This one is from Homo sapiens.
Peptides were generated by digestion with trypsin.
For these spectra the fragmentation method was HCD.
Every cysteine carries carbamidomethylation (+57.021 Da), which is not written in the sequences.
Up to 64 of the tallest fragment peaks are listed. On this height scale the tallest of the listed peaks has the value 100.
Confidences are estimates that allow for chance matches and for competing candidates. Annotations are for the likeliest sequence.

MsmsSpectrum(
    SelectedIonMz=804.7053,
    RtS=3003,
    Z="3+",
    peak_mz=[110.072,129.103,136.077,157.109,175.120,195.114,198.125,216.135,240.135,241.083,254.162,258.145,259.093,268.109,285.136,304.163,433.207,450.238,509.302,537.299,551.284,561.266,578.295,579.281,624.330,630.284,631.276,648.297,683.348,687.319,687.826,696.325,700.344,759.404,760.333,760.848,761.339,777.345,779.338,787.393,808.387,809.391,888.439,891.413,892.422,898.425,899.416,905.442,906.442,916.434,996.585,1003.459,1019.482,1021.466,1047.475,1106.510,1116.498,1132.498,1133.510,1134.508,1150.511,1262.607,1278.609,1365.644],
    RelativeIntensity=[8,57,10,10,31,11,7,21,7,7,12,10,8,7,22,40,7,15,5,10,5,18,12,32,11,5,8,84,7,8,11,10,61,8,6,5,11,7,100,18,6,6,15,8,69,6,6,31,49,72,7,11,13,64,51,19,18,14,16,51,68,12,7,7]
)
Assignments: 175.120 y1 +R | 304.163 y2 +E | 433.207 y3 +E | 561.266 y4 +Q | 648.297 y5 +S | 779.338 y6 +M | 892.422 y7 +L | 1021.466 y8 +Q(deam) | 1150.511 y9 +E | 1278.609 y10 +K | 1365.644 y11 +S | 254.162 b2 +RP | 537.299 b4 +PW | 624.330 b5 +S | 787.393 b6 +Y | 916.434 b7 +E | 1047.475 b8 +M | 1134.508 b9 +S | 1262.607 b10 +K | 696.325 b11^2+ +E | 760.848 b12^2+ +Q(deam) | 157.109 y1-18 | 630.284 y5-18 | 631.276 y5-17 | 1003.459 y8-18 | 1132.498 y9-18 | 898.425 b7-18 | 899.416 b7-17 | 1116.498 b9-18 | 687.319 b11-18^2+ | 808.387 b13-18^2+ | 509.302 a4 | 888.439 a7 | 1019.482 a8 | 1106.510 a9 | 195.114 int PP | 198.125 int SK-18 | 216.135 int SK | 240.135 int KE-18 | 241.083 int EQ(deam)-18 | 258.145 int KE | 259.093 int EQ(deam) | 760.333 int PPWSYE | 136.077 immonium Y | 687.826 b11-18^2+ isotope | 1133.510 y9-18 isotope
Leading candidate: RPPWSYEMSKEQ(deam)LMSQEER - secure, 99%
Mods: deamidation on Q12; Formula: C103H158N28O35S2; Calculated mass: 2411.0886 Da; Mass error: +2.3 ppm; Bonds covered: 16 of 18; Species: Homo sapiens; Neutral mass: 2411.094 Da; Stretches of unproven order: R1-P2, P3-W4